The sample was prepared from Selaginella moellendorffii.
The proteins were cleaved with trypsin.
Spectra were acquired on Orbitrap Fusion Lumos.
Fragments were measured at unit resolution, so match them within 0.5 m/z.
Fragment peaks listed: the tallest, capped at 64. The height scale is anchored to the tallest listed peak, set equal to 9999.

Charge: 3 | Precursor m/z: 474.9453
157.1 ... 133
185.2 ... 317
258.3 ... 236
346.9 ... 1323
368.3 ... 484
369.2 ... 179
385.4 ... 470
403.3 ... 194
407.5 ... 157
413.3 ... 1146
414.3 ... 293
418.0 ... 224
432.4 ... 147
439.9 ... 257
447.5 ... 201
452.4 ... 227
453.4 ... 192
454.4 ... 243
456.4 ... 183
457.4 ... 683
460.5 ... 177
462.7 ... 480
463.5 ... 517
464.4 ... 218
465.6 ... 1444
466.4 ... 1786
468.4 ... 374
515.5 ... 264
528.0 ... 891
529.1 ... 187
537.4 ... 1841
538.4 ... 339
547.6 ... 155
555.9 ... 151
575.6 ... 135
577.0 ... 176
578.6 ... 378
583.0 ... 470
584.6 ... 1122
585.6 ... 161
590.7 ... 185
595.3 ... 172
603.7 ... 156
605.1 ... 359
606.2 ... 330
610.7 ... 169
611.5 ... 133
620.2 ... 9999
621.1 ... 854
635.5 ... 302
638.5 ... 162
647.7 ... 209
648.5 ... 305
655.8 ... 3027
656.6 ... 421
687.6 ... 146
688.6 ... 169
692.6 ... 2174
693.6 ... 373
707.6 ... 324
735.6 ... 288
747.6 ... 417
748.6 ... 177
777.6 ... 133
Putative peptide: LAALIQHEFRPK, probability 0.99
Chemical formula: C66H107N19O16 | Bonds covered: 5 of 11 | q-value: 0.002 | From protein: Uncharacterized protein (SELMODRAFT_156847, D8SN26) | Residues: 237-248 | Protein's organism: Selaginella moellendorffii | Stretches of unproven order: I5-H7, E8-K12
Peak assignments: 528.0 = y_8++, 584.6 = y_9++, 620.2 = y_10++, 655.8 = y_11++, 185.2 = b_2, 747.6 = b_7, 748.6 = b_7 iso1